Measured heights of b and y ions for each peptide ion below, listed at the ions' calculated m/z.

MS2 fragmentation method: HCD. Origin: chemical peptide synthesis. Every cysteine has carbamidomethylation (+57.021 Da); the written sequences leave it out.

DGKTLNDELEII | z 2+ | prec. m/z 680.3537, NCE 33
m/z:132.102 | int:38 | label:y1
m/z:245.186 | int:56 | label:y2
m/z:301.151 | int:7 | label:b3
m/z:372.680 | int:8 | label:b7²⁺
m/z:374.229 | int:3 | label:y3
m/z:402.198 | int:10 | label:b4
m/z:437.201 | int:15 | label:b8²⁺
m/z:515.282 | int:18 | label:b5
m/z:558.264 | int:7 | label:b10²⁺
m/z:629.325 | int:13 | label:b6
m/z:744.352 | int:31 | label:b7
m/z:873.395 | int:85 | label:b8
m/z:986.479 | int:43 | label:b9
m/z:1115.521 | int:100 | label:b10
m/z:1228.606 | int:7 | label:b11

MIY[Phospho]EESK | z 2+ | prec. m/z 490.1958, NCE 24
m/z:147.113 | int:17 | label:y1
m/z:234.145 | int:11 | label:y2
m/z:245.132 | int:17 | label:b2
m/z:363.187 | int:6 | label:y3
m/z:424.676 | int:13 | label:y6²⁺
m/z:488.161 | int:5 | label:b3
m/z:492.230 | int:5 | label:y4
m/z:617.204 | int:4 | label:b4
m/z:735.260 | int:100 | label:y5
m/z:746.247 | int:4 | label:b5
m/z:848.344 | int:47 | label:y6

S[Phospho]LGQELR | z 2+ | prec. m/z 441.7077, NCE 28
m/z:175.119 | int:8 | label:y1
m/z:273.156 | int:4 | label:y4²⁺
m/z:281.090 | int:3 | label:b2
m/z:288.203 | int:15 | label:y2
m/z:301.666 | int:2 | label:y5²⁺
m/z:338.111 | int:1 | label:b3
m/z:358.208 | int:2 | label:y6²⁺
m/z:417.246 | int:13 | label:y3
m/z:545.304 | int:100 | label:y4
m/z:602.326 | int:85 | label:y5
m/z:715.410 | int:12 | label:y6

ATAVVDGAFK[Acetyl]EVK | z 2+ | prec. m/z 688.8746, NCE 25
m/z:147.113 | int:6 | label:y1
m/z:173.092 | int:7 | label:b2
m/z:244.129 | int:19 | label:b3
m/z:246.181 | int:4 | label:y2
m/z:343.198 | int:53 | label:b4
m/z:375.224 | int:6 | label:y3
m/z:442.266 | int:16 | label:b5
m/z:517.779 | int:7 | label:y9²⁺
m/z:545.329 | int:7 | label:y4
m/z:557.293 | int:6 | label:b6
m/z:567.314 | int:4 | label:y10²⁺
m/z:602.832 | int:6 | label:y11²⁺
m/z:614.314 | int:2 | label:b7
m/z:653.356 | int:1 | label:y12²⁺
m/z:685.352 | int:3 | label:b8
m/z:692.398 | int:14 | label:y5
m/z:763.435 | int:7 | label:y6
m/z:820.456 | int:36 | label:y7
m/z:832.420 | int:1 | label:b9
m/z:935.483 | int:90 | label:y8
m/z:1002.525 | int:1 | label:b10
m/z:1034.552 | int:100 | label:y9
m/z:1131.568 | int:1 | label:b11
m/z:1133.620 | int:17 | label:y10
m/z:1204.657 | int:11 | label:y11
m/z:1230.636 | int:2 | label:b12

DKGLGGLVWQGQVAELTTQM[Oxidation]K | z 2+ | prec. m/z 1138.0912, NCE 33
m/z:147.113 | int:7 | label:y1
m/z:244.129 | int:8 | label:b2
m/z:294.148 | int:51 | label:y2
m/z:301.151 | int:12 | label:b3
m/z:414.235 | int:9 | label:b4
m/z:422.207 | int:9 | label:y3
m/z:471.256 | int:8 | label:b5
m/z:523.254 | int:47 | label:y4
m/z:528.278 | int:12 | label:b6
m/z:624.302 | int:59 | label:y5
m/z:641.362 | int:59 | label:b7
m/z:737.386 | int:32 | label:y6
m/z:740.430 | int:100 | label:b8
m/z:769.902 | int:9 | label:b15²⁺
m/z:866.429 | int:29 | label:y7
m/z:874.456 | int:8 | label:y15²⁺
m/z:926.509 | int:33 | label:b9
m/z:927.491 | int:11 | label:b18²⁺
m/z:937.466 | int:47 | label:y8
m/z:1036.534 | int:25 | label:y9
m/z:1054.568 | int:37 | label:b10
m/z:1111.589 | int:8 | label:b11
m/z:1221.614 | int:58 | label:y11
m/z:1239.648 | int:20 | label:b12
m/z:1338.716 | int:12 | label:b13
m/z:1349.673 | int:25 | label:y12
m/z:1409.754 | int:8 | label:b14
m/z:1535.752 | int:34 | label:y13
m/z:1538.796 | int:8 | label:b15
m/z:1634.821 | int:8 | label:y14
m/z:1651.880 | int:7 | label:b16

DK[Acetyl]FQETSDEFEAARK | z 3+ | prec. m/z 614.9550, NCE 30
m/z:147.113 | int:2 | label:y1
m/z:286.140 | int:79 | label:b2
m/z:303.214 | int:5 | label:y2
m/z:361.203 | int:6 | label:y6²⁺
m/z:374.251 | int:9 | label:y3
m/z:425.725 | int:7 | label:y7²⁺
m/z:433.208 | int:19 | label:b3
m/z:445.288 | int:20 | label:y4
m/z:483.238 | int:4 | label:y8²⁺
m/z:526.754 | int:8 | label:y9²⁺
m/z:561.267 | int:1 | label:b4
m/z:574.331 | int:24 | label:y5
m/z:577.278 | int:19 | label:y10²⁺
m/z:641.799 | int:24 | label:y11²⁺
m/z:690.309 | int:4 | label:b5
m/z:705.828 | int:35 | label:y12²⁺
m/z:721.399 | int:27 | label:y6
m/z:779.363 | int:100 | label:y13²⁺
m/z:850.442 | int:15 | label:y7
m/z:965.469 | int:14 | label:y8
m/z:1052.501 | int:18 | label:y9
m/z:1153.548 | int:23 | label:y10
m/z:1282.591 | int:23 | label:y11

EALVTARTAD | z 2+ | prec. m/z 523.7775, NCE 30
m/z:134.045 | int:2 | label:y1
m/z:201.087 | int:28 | label:b2
m/z:205.082 | int:1 | label:y2
m/z:314.171 | int:18 | label:b3
m/z:317.661 | int:1 | label:y6²⁺
m/z:367.196 | int:1 | label:y7²⁺
m/z:413.239 | int:3 | label:b4
m/z:462.231 | int:4 | label:y4
m/z:533.268 | int:20 | label:y5
m/z:634.315 | int:100 | label:y6
m/z:733.384 | int:42 | label:y7
m/z:846.468 | int:16 | label:y8
m/z:917.505 | int:1 | label:y9

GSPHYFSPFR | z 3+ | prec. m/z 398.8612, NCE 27
m/z:145.061 | int:12 | label:b2
m/z:175.119 | int:26 | label:y1
m/z:210.124 | int:27 | label:y3²⁺
m/z:242.114 | int:2 | label:b3
m/z:253.640 | int:4 | label:y4²⁺
m/z:322.187 | int:26 | label:y2
m/z:345.156 | int:2 | label:b6²⁺
m/z:379.172 | int:7 | label:b4
m/z:388.672 | int:3 | label:b7²⁺
m/z:419.240 | int:100 | label:y3
m/z:477.235 | int:20 | label:y7²⁺
m/z:506.272 | int:31 | label:y4
m/z:525.761 | int:11 | label:y8²⁺
m/z:542.236 | int:12 | label:b5
m/z:653.341 | int:19 | label:y5
m/z:689.304 | int:18 | label:b6
m/z:776.336 | int:5 | label:b7
m/z:816.404 | int:27 | label:y6
m/z:953.463 | int:3 | label:y7

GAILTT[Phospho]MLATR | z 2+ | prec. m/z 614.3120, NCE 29
m/z:129.066 | int:9 | label:b2
m/z:175.119 | int:20 | label:y1
m/z:242.150 | int:100 | label:b3
m/z:276.167 | int:20 | label:y2
m/z:347.204 | int:49 | label:y3
m/z:355.234 | int:14 | label:b4
m/z:437.199 | int:7 | label:y7²⁺
m/z:460.288 | int:53 | label:y4
m/z:493.741 | int:24 | label:y8²⁺
m/z:591.328 | int:35 | label:y5
m/z:772.342 | int:16 | label:y6
m/z:873.390 | int:52 | label:y7
m/z:986.474 | int:52 | label:y8

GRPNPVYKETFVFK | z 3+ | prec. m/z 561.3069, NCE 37
m/z:147.113 | int:18 | label:y1
m/z:197.128 | int:2 | label:y3²⁺
m/z:213.116 | int:2 | label:b4²⁺
m/z:214.130 | int:7 | label:b2
m/z:261.643 | int:17 | label:b5²⁺
m/z:294.181 | int:20 | label:y2
m/z:311.183 | int:2 | label:b3
m/z:393.250 | int:4 | label:y3
m/z:425.226 | int:100 | label:b4
m/z:449.755 | int:1 | label:y7²⁺
m/z:521.277 | int:6 | label:b9²⁺
m/z:522.278 | int:4 | label:b5
m/z:540.318 | int:4 | label:y4
m/z:571.801 | int:5 | label:b10²⁺
m/z:621.347 | int:23 | label:b6
m/z:629.348 | int:1 | label:y10²⁺
m/z:641.366 | int:7 | label:y5
m/z:645.336 | int:2 | label:b11²⁺
m/z:768.404 | int:4 | label:b13²⁺
m/z:770.408 | int:9 | label:y6
m/z:784.410 | int:16 | label:b7
m/z:898.503 | int:6 | label:y7
m/z:912.505 | int:4 | label:b8
m/z:1041.548 | int:2 | label:b9
m/z:1061.567 | int:8 | label:y8

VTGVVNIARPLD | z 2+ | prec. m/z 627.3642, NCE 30
m/z:201.123 | int:28 | label:b2
m/z:258.145 | int:40 | label:b3
m/z:357.213 | int:50 | label:b4
m/z:449.261 | int:3 | label:y8²⁺
m/z:456.282 | int:9 | label:b5
m/z:500.283 | int:56 | label:y4
m/z:570.325 | int:6 | label:b6
m/z:571.320 | int:100 | label:y5
m/z:577.830 | int:3 | label:y11²⁺
m/z:683.409 | int:6 | label:b7
m/z:684.404 | int:33 | label:y6
m/z:754.446 | int:2 | label:b8
m/z:798.447 | int:88 | label:y7
m/z:897.515 | int:86 | label:y8
m/z:996.584 | int:5 | label:y9
m/z:1053.605 | int:28 | label:y10
m/z:1154.653 | int:4 | label:y11

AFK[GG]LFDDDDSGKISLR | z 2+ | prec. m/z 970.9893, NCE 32
m/z:175.119 | int:18 | label:y1
m/z:288.203 | int:5 | label:y2
m/z:375.235 | int:27 | label:y3
m/z:461.251 | int:76 | label:b3
m/z:488.319 | int:12 | label:y4
m/z:574.335 | int:26 | label:b4
m/z:673.436 | int:4 | label:y6
m/z:684.326 | int:7 | label:y12²⁺
m/z:721.403 | int:11 | label:b5
m/z:740.868 | int:4 | label:y13²⁺
m/z:760.468 | int:38 | label:y7
m/z:836.430 | int:5 | label:b6
m/z:861.936 | int:20 | label:y14²⁺
m/z:875.495 | int:25 | label:y8
m/z:935.471 | int:5 | label:y15²⁺
m/z:990.521 | int:28 | label:y9
m/z:1105.548 | int:43 | label:y10
m/z:1220.575 | int:60 | label:y11
m/z:1367.644 | int:100 | label:y12
m/z:1480.728 | int:65 | label:y13
m/z:1722.866 | int:6 | label:y14

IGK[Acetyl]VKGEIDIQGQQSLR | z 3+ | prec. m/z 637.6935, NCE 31
m/z:171.113 | int:3 | label:b2
m/z:175.119 | int:8 | label:y1
m/z:288.203 | int:4 | label:y2
m/z:341.218 | int:15 | label:b3
m/z:375.235 | int:11 | label:y3
m/z:408.720 | int:3 | label:y7²⁺
m/z:434.269 | int:1 | label:b8²⁺
m/z:440.287 | int:7 | label:b4
m/z:465.262 | int:2 | label:y8²⁺
m/z:491.782 | int:31 | label:b9²⁺
m/z:503.294 | int:17 | label:y4
m/z:548.324 | int:3 | label:b10²⁺
m/z:568.382 | int:2 | label:b5
m/z:612.353 | int:2 | label:b11²⁺
m/z:625.403 | int:2 | label:b6
m/z:631.352 | int:12 | label:y5
m/z:688.374 | int:100 | label:y6
m/z:736.397 | int:4 | label:y13²⁺
m/z:754.446 | int:15 | label:b7
m/z:785.931 | int:2 | label:y14²⁺
m/z:812.439 | int:5 | label:b15²⁺
m/z:816.432 | int:53 | label:y7
m/z:867.530 | int:10 | label:b8
m/z:870.984 | int:3 | label:y15²⁺
m/z:899.495 | int:8 | label:y16²⁺
m/z:929.516 | int:8 | label:y8
m/z:982.557 | int:61 | label:b9
m/z:1044.543 | int:6 | label:y9
m/z:1095.641 | int:12 | label:b10
m/z:1223.699 | int:2 | label:b11
m/z:1343.691 | int:2 | label:y12